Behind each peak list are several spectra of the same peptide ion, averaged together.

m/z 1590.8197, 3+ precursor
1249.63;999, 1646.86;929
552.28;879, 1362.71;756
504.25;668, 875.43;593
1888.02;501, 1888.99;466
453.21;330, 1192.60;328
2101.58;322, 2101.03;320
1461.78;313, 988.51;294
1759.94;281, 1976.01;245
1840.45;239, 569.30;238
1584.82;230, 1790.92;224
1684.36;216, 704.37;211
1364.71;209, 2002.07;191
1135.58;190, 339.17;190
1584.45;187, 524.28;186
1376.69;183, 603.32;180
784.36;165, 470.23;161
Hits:
1. QVQN[+0.9840]VSYGTIVNVRPVQIQGGDDSN[+0.9840]VIGAIGGAVLGGFLGNTVGGGTGR 45%
2. QVQNVSYGTIVN[+0.9840]VRPVQIQGGDDSN[+0.9840]VIGAIGGAVLGGFLGNTVGGGTGR 30%
3. QVQN[+0.9840]VSYGTIVN[+0.9840]VRPVQIQGGDDSNVIGAIGGAVLGGFLGNTVGGGTGR 15%
Source protein: Outer membrane lipoprotein SlyB (slyB, P0A905)
What each peak is, taking the likeliest candidate: 339.17 b3-17, 453.21 b4-18, 504.25 y6, 552.28 b5-18, 603.32 y7, 704.37 y8, 875.43 y10, 988.51 y11, 1135.58 y12, 1192.60 y13, 1249.63 y14, 1362.71 y15, 1376.69 b26-18^2, 1461.78 y16, 1584.82 parent-18^3, 1646.86 y19, 1684.36 y36^2, 1759.94 y20, 1790.92 y38^2, 1840.45 y39^2, 1888.02 y22, 1976.01 y42^2

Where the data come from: Species: Escherichia coli. The data were collected using HCD fragmentation.